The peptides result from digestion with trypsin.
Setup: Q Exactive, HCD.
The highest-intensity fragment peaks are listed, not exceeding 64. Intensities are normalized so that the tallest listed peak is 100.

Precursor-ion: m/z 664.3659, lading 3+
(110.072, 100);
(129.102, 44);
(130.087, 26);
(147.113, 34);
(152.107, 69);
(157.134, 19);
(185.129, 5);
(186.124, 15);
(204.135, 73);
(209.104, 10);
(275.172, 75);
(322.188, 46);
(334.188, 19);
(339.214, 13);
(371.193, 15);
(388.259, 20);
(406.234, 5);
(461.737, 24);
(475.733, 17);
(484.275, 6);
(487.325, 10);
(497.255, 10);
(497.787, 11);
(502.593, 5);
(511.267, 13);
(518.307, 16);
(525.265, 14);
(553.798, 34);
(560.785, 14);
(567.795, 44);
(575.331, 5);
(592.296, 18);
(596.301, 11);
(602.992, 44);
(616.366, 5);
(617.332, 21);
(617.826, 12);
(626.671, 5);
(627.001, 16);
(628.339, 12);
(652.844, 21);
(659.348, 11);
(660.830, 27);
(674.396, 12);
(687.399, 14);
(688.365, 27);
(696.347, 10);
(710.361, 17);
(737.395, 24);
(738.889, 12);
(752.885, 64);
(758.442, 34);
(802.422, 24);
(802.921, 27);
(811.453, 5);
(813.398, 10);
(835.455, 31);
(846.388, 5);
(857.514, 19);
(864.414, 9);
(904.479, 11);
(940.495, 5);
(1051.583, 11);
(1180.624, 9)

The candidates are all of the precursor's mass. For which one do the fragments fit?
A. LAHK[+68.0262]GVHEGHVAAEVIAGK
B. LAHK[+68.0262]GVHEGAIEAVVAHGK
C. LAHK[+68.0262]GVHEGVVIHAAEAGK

Option A, LAHK[+68.0262]GVHEGHVAAEVIAGK. Matched b and y ions: 29 for A, 16 for B and 17 for C.

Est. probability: 90%
Peak labels: 110.072 is imm(H) | 129.102 is y1-H2O | 130.087 is y1-NH3 | 147.113 is y1 | 157.134 is a2 | 185.129 is b2 | 186.124 is y2-H2O | 204.135 is y2 | 209.104 is int AH | 275.172 is y3 | 322.188 is b3 | 334.188 is int HK[+68.0262] | 371.193 is int VAAE | 388.259 is y4 | 406.234 is b7++ | 487.325 is y5 | 497.787 is y10++ | 518.307 is b4 | 567.795 is b10++ | 575.331 is b5 | 602.992 is y17+++ | 616.366 is y6 | 617.332 is b11++ | 626.671 is y18+++ | 652.844 is b12++ | 659.348 is y13++ | 674.396 is b6 | 687.399 is y7 | 688.365 is b13++ | 737.395 is y15++ | 752.885 is b14++ | 758.442 is y8 | 802.422 is b15++ | 802.921 is b15++ isotope | 811.453 is b7 | 835.455 is y16++ | 857.514 is y9 | 940.495 is b8 | 1051.583 is y11 | 1180.624 is y12